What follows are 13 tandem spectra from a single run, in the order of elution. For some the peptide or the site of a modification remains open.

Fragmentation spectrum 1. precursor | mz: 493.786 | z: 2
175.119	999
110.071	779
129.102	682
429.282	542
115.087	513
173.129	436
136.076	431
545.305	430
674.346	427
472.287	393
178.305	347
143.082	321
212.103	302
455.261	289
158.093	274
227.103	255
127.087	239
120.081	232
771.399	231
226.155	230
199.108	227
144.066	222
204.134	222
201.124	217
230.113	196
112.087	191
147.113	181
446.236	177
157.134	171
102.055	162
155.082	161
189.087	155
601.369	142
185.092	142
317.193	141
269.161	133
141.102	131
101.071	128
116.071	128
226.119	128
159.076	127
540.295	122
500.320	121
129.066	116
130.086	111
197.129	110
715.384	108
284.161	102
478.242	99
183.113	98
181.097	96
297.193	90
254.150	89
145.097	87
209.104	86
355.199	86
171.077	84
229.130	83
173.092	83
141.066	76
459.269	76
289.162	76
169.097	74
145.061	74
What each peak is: no assignments
First choice: no peptide assigned
Measured neutral mass: 985.557 Da

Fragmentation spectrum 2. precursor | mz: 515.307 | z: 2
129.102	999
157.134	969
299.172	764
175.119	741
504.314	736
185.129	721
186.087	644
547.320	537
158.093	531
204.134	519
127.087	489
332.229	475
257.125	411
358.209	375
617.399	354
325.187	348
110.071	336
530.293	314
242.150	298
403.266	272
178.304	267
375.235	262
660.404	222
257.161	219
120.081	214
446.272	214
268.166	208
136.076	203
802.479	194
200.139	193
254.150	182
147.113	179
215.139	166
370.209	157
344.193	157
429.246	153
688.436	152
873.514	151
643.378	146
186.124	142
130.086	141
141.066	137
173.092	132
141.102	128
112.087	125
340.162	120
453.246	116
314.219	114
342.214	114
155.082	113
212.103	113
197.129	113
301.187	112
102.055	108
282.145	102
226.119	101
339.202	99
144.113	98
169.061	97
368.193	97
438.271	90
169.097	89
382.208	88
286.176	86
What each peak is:
147.113: y1+
204.134: y2+
375.235: y3+
446.272: y4+
547.320: y5+
660.404: y6+
185.129: b2+
299.172: b3+
370.209: b4+
129.102: y1-H2O+
130.086: y1-NH3+
186.124: y2-H2O+
358.209: y3-NH3+
429.246: y4-NH3+
530.293: y5-NH3+
643.378: y6-NH3+
282.145: b3-NH3+
157.134: a2+
342.214: a4+
257.125: int ANA
268.166: int AIT-H2O
286.176: int AIT
344.193: int TAK(carb)
First choice: IANAITAK(carb)GK
Estimated confidence: strong
Share of listed intensity explained: 46%; Measured neutral mass: 1028.599 Da

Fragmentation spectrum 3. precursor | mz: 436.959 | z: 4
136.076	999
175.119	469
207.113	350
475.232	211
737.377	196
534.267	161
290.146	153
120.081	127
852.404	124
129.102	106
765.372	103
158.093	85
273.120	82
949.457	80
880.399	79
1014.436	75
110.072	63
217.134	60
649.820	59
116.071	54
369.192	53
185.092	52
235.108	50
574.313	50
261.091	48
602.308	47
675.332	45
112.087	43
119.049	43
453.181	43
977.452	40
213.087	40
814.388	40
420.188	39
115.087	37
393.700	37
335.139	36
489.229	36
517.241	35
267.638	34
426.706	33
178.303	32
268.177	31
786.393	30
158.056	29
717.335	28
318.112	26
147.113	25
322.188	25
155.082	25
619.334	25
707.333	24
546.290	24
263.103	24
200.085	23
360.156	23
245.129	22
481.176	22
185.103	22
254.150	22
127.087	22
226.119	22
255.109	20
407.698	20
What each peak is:
175.119: y1+
290.146: y2+
534.267: y4+
267.638: y4++
1014.436: y8+
649.820: y10++
707.333: y11++
235.108: b2+
158.093: y1-NH3+
273.120: y2-NH3+
420.188: y3-NH3+
517.241: y4-NH3+
207.113: a2+
185.092: int PD-CO
213.087: int PD
217.134: int PF-CO
245.129: int PF
261.091: int PM(diox)
263.103: int FD
318.112: int PM(diox)G
360.156: int PFD
481.176: int PM(diox)GY
112.087: imm R-NH3
120.081: imm F
136.076: imm Y
First choice: AYPDKRPM(diox)GYPFDR
Estimated confidence: strong
Share of listed intensity explained: 61%; Measured neutral mass: 1743.807 Da

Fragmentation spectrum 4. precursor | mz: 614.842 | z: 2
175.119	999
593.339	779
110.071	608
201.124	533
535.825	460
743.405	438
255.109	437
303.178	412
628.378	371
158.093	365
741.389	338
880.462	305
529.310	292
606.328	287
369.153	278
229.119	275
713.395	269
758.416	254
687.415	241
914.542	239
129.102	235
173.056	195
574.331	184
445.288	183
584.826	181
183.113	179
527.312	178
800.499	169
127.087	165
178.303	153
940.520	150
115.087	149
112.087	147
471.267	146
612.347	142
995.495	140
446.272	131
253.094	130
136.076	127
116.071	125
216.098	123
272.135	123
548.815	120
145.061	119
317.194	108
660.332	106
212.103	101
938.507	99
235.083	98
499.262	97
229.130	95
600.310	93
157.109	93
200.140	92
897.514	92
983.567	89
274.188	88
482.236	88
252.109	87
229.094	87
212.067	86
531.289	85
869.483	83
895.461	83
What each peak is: no assignments
First choice: no confident match
Measured neutral mass: 1227.669 Da

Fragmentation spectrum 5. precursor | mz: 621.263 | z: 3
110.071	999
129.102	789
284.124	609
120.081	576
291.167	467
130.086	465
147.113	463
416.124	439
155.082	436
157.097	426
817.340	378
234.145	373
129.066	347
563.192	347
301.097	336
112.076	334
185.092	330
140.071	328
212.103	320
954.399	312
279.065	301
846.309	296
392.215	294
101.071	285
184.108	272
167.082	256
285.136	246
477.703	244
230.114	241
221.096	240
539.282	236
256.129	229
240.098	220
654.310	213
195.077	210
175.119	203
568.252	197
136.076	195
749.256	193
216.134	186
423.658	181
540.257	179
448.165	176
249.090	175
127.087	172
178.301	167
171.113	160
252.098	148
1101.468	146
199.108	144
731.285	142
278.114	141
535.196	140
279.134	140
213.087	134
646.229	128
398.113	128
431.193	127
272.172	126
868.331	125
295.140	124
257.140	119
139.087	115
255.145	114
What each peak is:
147.113: y1+
234.145: y2+
291.167: y3+
392.215: y4+
539.282: y5+
654.310: y6+
817.340: y7+
954.399: y8+
477.703: y8++
1101.468: y9+
249.090: b2+
129.102: y1-H2O+
130.086: y1-NH3+
216.134: y2-H2O+
185.092: b2-CH4SO+
221.096: a2+
256.129: int TPG
284.124: int PGE
416.124: int HM(diox)D
431.193: int PGEF
448.165: int FHM(diox)
563.192: int FHM(diox)D
568.252: int PGEFH
731.285: int PGEFHM(diox)
101.071: imm Q
110.071: imm H
120.081: imm F
First choice: M(ox)TQTPGEFHM(diox)DFTGSK
Estimated confidence: strong
Runners-up: MTQTP(ox)GEFHM(diox)DFTGSK, very weak
The peaks do not settle the modification site.
Share of listed intensity explained: 55%; Measured neutral mass: 1860.767 Da

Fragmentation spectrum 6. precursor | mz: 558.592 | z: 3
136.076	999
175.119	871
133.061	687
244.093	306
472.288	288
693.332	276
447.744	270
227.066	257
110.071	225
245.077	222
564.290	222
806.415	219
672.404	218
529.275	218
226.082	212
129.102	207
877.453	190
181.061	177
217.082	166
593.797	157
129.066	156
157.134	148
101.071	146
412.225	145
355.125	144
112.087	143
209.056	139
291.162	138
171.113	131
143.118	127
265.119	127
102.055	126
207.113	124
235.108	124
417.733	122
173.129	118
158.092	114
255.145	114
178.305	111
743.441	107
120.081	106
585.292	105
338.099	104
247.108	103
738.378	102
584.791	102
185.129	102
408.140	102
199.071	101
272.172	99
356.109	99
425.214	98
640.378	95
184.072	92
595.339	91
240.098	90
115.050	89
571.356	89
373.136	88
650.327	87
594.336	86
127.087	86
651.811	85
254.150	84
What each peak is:
175.119: y1+
291.162: y4++
412.225: y6++
447.744: y7++
529.275: y8++
593.797: y9++
244.093: b2+
158.092: y1-NH3+
564.290: y4-NH3+
693.332: y5-NH3+
806.415: y6-NH3+
877.453: y7-NH3+
584.791: y9-H2O++
226.082: b2-H2O+
227.066: b2-NH3+
355.125: b3-NH3+
157.134: int AL-CO
185.129: int AL
199.071: int ES-H2O
207.113: int YA-CO
217.082: int ES
235.108: int YA
245.077: int DE
373.136: int QDE
408.140: int DEY
101.071: imm Q
102.055: imm E
112.087: imm R-NH3
136.076: imm Y
585.292: y9-H2O++ iso1
First choice: DQQDEYALESYRR isolated at M+1
Estimated confidence: very strong
Share of listed intensity explained: 58%; Measured neutral mass: 1672.754 Da (M+1 peak)

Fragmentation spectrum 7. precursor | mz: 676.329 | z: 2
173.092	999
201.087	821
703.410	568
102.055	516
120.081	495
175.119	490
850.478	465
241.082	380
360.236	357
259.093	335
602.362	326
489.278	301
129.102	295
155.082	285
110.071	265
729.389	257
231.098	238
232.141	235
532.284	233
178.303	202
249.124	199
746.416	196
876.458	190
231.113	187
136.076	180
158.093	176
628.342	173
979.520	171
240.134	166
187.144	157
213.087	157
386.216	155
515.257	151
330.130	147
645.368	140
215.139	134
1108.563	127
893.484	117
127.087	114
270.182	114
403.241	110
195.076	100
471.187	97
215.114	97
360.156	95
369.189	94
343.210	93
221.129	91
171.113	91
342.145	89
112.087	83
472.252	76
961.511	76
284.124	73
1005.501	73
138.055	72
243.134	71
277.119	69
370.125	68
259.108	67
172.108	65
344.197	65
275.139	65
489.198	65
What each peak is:
175.119: y1+
232.141: y2+
360.236: y3+
489.278: y4+
602.362: y5+
703.410: y6+
850.478: y7+
979.520: y8+
1108.563: y9+
158.093: y1-NH3+
215.114: y2-NH3+
343.210: y3-NH3+
472.252: y4-NH3+
961.511: y8-H2O+
102.055: imm E
112.087: imm R-NH3
120.081: imm F
First choice: (carb)-AEEEFTIEKGR
Estimated confidence: moderate
Measured neutral mass: 1350.643 Da

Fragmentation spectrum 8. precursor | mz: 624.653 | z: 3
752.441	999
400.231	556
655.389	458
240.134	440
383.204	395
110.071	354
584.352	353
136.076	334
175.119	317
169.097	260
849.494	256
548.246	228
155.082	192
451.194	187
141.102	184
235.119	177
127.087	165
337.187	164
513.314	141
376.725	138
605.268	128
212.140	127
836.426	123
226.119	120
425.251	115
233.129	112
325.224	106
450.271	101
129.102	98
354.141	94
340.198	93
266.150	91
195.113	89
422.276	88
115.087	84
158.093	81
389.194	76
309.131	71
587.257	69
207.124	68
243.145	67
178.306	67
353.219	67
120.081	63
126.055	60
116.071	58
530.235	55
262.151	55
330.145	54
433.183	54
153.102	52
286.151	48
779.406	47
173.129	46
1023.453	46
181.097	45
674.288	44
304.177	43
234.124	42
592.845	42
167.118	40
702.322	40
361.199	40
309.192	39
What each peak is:
175.119: y1+
400.231: y4+
513.314: y5+
584.352: y6+
655.389: y7+
752.441: y8+
376.725: y8++
849.494: y9+
425.251: y9++
155.082: b2+
389.194: b4+
605.268: b6+
702.322: b7+
1023.453: b10+
158.093: y1-NH3+
286.151: y3-NH3+
383.204: y4-NH3+
234.124: b3-H2O+
587.257: b6-H2O+
127.087: a2+
361.199: a4+
141.102: int AP-CO
167.118: int PP-CO
169.097: int AP
195.113: int PP
207.124: int PH-CO
226.119: int PGA
235.119: int PH
240.134: int PAA
266.150: int APP
337.187: int APPA
353.219: int PAAL
354.141: int HTD
450.271: int PPAAL
451.194: int PHTD
548.246: int PPHTD
110.071: imm H
136.076: imm Y
First choice: GPPHTDPYSAPPAALPGAR
Estimated confidence: moderate
Measured neutral mass: 1870.937 Da

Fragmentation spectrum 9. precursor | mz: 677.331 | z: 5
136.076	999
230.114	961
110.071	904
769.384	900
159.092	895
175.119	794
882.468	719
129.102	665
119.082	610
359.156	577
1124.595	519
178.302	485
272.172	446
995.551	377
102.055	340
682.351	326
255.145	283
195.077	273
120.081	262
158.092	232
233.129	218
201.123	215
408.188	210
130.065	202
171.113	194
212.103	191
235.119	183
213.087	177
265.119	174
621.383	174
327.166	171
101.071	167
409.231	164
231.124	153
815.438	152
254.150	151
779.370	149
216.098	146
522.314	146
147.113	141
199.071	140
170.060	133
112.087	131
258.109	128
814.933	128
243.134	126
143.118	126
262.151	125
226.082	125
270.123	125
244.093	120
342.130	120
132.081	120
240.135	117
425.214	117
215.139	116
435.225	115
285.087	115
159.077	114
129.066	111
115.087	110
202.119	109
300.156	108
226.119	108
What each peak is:
175.119: y1+
272.172: y2+
409.231: y3+
522.314: y4+
621.383: y5+
814.933: y14++
171.113: b2+
300.156: b3+
158.092: y1-NH3+
255.145: y2-NH3+
143.118: a2+
101.071: imm Q
102.055: imm E
110.071: imm H
112.087: imm R-NH3
136.076: imm Y
159.092: imm W
815.438: y14++ iso1
First choice: LGEWDTQNEYEPYKHQDRDVSAVVIHPR isolated at M+1
Estimated confidence: strong
Share of listed intensity explained: 36%; Measured neutral mass: 3381.619 Da (M+1 peak)

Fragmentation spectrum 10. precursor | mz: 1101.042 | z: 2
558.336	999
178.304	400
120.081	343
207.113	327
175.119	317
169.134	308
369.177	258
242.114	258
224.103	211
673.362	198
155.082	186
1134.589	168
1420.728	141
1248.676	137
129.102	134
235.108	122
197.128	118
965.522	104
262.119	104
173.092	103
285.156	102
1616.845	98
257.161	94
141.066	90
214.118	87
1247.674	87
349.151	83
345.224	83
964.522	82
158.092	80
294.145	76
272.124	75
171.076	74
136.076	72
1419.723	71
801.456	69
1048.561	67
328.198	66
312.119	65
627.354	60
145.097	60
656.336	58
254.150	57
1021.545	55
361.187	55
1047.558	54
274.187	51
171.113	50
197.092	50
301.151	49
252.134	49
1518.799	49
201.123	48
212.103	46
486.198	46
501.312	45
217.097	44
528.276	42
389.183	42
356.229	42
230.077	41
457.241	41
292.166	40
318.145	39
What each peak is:
175.119: y1+
274.187: y2+
345.224: y3+
501.312: y5+
558.336: y6+
673.362: y7+
801.456: y8+
964.522: y9+
656.336: y12++
173.092: b2+
158.092: y1-NH3+
257.161: y2-NH3+
328.198: y3-NH3+
1047.558: y10-CH4SO+
1134.589: y11-CH4SO+
1247.674: y12-CH4SO+
1419.723: y14-CH4SO+
1518.799: y15-CH4SO+
155.082: b2-H2O+
242.114: b3-H2O+
389.183: b4-H2O+
145.097: a2+
169.134: int PV-CO
171.113: int VA
197.128: int PV
201.123: int IS
207.113: int SF-CO
212.103: int NP
214.118: int GGV
217.097: int SF-H2O
230.077: int DGG
235.108: int SF
254.150: int PVG
262.119: int FN
272.124: int VGD
285.156: int GGVA
292.166: int YK
301.151: int KDG
349.151: int SFN
369.177: int PVGD
120.081: imm F
136.076: imm Y
965.522: y9+ iso1
1048.561: y10-CH4SO+ iso1
1248.676: y12-CH4SO+ iso1
1420.728: y14-CH4SO+ iso1
First choice: ATSFNPVGDISM(ox)YKDGGVAVR isolated at M+1
Estimated confidence: strong
Share of listed intensity explained: 79%; Measured neutral mass: 2200.069 Da (M+1 peak)

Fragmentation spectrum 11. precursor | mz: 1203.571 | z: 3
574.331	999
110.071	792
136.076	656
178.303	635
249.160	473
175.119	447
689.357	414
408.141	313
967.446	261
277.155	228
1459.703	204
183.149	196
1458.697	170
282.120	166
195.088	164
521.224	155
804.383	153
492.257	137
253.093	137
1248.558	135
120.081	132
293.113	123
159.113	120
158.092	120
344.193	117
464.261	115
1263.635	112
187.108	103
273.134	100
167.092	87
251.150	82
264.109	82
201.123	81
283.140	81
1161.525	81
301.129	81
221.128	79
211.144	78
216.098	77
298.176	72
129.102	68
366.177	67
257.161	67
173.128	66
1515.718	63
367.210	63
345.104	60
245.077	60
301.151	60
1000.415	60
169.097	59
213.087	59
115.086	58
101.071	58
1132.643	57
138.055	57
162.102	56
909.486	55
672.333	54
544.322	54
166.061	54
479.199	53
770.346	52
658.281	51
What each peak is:
175.119: y1+
574.331: y6+
689.357: y7+
804.383: y8+
967.446: y9+
1161.525: y11+
1248.558: y12+
1458.697: y14+
277.155: b2+
521.224: b4+
158.092: y1-NH3+
257.161: y2-NH3+
344.193: y3-NH3+
672.333: y7-NH3+
249.160: a2+
159.113: int VS-CO
167.092: int GH-CO
169.097: int VS-H2O
173.128: int SL-CO
183.149: int PL-CO
187.108: int VS
195.088: int GH
201.123: int SL
211.144: int PL
213.087: int DP
216.098: int QS
245.077: int ED
251.150: int IH
253.093: int HD
264.109: int SGH-H2O
273.134: int HY-CO
282.120: int SGH
293.113: int YE
298.176: int PLS
301.129: int HY
301.151: int GGVS
345.104: int DDGG
366.177: int DIH
408.141: int YED
492.257: int PLSGH
101.071: imm Q
110.071: imm H
120.081: imm F
136.076: imm Y
1459.703: y14+ iso1
First choice: IYEDIHDSRLQSLSQ(deam)TFDPLSGHYDDGGVSVR isolated at M+1
Estimated confidence: weak
Runners-up: IYEDIHDSRLQ(deam)SLSQTFDPLSGHYDDGGVSVR isolated at M+1, weak; IYEDIHDSRLQSLSQTFDPLSGHYDDGGVSVR isolated at M+2, very weak
Either deamidation, or the instrument picked a heavier isotope.
Measured neutral mass: 3607.691 Da (M+1 peak)

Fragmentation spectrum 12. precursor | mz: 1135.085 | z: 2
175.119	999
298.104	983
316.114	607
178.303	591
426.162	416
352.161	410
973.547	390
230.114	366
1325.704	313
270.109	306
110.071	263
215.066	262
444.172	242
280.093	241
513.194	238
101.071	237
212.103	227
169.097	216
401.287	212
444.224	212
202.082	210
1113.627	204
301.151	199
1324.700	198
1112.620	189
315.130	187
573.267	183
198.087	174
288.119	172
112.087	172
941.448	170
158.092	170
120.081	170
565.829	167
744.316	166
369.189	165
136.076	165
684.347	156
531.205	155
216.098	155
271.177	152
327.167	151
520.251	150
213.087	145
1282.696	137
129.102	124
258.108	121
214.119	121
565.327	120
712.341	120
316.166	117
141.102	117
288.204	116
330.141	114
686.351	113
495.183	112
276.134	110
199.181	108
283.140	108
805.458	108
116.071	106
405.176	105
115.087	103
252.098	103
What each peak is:
175.119: y1+
288.204: y2+
401.287: y3+
805.458: y6+
973.547: y8+
215.066: b2+
316.114: b3+
444.172: b4+
531.205: b5+
744.316: b7+
158.092: y1-NH3+
271.177: y2-NH3+
1112.620: y9-NH3+
1324.700: y11-NH3+
298.104: b3-H2O+
426.162: b4-H2O+
513.194: b5-H2O+
288.119: a3+
141.102: int PA-CO
169.097: int PA
198.087: int QS-H2O
202.082: int SN
212.103: int TQ-H2O
213.087: int PD
214.119: int NV
216.098: int QS
230.114: int TQ
258.108: int QE
276.134: int FQ
283.140: int ATQ-H2O
301.151: int ATQ
316.166: int PAF
330.141: int QSN
369.189: int PDR
405.176: int FQE
444.224: int PAFQ
573.267: int PAFQE
684.347: int PDRPAF
686.351: int PAFQEL
101.071: imm Q
112.087: imm R-NH3
120.081: imm F
1113.627: y9-NH3+ iso1
1325.704: y11-NH3+ iso1
First choice: (fo)-DATQSNVAIPDRPAFQELIR
Estimated confidence: strong
Share of listed intensity explained: 73%; Measured neutral mass: 2268.155 Da

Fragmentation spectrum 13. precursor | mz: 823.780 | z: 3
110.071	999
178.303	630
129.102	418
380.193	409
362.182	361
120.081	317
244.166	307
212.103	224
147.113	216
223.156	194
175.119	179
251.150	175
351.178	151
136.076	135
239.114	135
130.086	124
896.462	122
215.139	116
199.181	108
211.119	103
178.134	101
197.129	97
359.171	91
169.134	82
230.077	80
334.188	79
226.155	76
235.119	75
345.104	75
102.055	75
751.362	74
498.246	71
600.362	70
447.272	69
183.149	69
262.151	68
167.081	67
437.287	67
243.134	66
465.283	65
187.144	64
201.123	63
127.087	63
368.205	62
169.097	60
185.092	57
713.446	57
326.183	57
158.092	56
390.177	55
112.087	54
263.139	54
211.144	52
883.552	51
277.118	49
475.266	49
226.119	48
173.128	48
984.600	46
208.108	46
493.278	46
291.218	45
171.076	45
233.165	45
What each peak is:
147.113: y1+
244.166: y2+
984.600: y8+
243.134: b2+
380.193: b3+
493.278: b4+
751.362: b6+
129.102: y1-H2O+
130.086: y1-NH3+
226.155: y2-H2O+
362.182: b3-H2O+
475.266: b4-H2O+
102.055: a1+
215.139: a2+
465.283: a4+
368.205: int PNR
110.071: imm H
112.087: imm R-NH3
120.081: imm F
First choice: ELHIEEFESSLGLPNRFLIPK isolated at M+1
Estimated confidence: strong
Share of listed intensity explained: 47%; Measured neutral mass: 2468.318 Da (M+1 peak)

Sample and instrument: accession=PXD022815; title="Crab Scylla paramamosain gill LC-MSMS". The sample originates from Scylla paramamosain. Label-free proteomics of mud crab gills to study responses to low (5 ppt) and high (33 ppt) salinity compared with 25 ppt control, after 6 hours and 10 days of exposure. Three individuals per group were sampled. The protease here was trypsin. Fragmentation by HCD; spectra measured on Orbitrap Fusion Lumos.